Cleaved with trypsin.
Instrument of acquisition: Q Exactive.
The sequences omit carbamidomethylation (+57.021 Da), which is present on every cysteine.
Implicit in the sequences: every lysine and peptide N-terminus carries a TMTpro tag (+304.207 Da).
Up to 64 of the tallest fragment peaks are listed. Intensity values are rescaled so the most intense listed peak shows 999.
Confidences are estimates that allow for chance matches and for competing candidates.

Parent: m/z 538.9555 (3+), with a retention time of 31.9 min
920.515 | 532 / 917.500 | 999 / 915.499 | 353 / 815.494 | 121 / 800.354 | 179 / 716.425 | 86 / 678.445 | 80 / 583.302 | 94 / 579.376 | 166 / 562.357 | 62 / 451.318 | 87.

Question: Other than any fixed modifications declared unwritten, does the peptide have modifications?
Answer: Negative.

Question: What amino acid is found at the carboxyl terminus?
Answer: Residue: lysine (K).

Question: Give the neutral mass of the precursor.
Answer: 1613.845 Da [(m/z − 1.00728) × 3].

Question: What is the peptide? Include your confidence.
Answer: YDCGHVQK
Chance of being right: 0.99
Alternatives: none in contention

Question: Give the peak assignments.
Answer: y(1) = 451.32, y(2) = 579.38, b(2) = 583.30, y(3) = 678.45, b(4) = 800.35

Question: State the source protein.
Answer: Small ribosomal subunit protein uS12m (MRPS12, O15235), residues 130 to 137.

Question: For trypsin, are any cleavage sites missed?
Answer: It has none.

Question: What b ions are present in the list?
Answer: b2 and b4.